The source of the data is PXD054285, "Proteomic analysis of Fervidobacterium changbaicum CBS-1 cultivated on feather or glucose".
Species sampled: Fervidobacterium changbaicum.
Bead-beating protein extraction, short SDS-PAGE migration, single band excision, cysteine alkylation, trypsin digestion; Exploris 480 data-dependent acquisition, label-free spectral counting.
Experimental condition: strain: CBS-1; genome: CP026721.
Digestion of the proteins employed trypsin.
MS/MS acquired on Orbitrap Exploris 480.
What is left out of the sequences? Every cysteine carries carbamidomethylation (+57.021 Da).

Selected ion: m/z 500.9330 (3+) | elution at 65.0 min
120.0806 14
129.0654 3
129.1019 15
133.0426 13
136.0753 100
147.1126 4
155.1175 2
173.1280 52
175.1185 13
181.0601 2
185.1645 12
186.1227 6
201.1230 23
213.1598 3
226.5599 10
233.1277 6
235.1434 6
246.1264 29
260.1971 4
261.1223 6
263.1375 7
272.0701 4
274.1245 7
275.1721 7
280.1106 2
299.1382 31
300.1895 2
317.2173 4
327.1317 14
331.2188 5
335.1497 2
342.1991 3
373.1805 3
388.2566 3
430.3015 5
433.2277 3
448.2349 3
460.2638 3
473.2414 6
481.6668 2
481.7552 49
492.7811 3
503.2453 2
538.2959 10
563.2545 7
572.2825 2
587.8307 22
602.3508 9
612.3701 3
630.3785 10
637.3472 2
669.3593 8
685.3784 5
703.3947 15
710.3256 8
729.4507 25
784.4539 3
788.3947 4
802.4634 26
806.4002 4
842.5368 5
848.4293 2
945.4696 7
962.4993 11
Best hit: YYVIPYIEERR, probability 99%
Mods: none | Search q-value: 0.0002 | Taxon: Fervidobacterium changbaicum | Observed mass: 1499.777 Da | Order not shown by the fragments: Y6-E8
Labelled peaks:
136.0753 → immonium Y
481.7552 → y7++
299.1382 → a2
587.8307 → y9++
327.1317 → b2
175.1185 → y1
185.1645 → VI-CO internal
962.4993 → y7
538.2959 → y8++
669.3593 → y10++
945.4696 → y7-NH3
263.1375 → YV internal
473.2414 → y7-NH3++
261.1223 → PY internal
233.1277 → PY-CO internal
235.1434 → YV-CO internal
331.2188 → y2
788.3947 → PYIEER internal
460.2638 → y3
213.1598 → VI internal
433.2277 → y6++
848.4293 → y6-NH3
572.2825 → y4-NH3
503.2453 → PYIE internal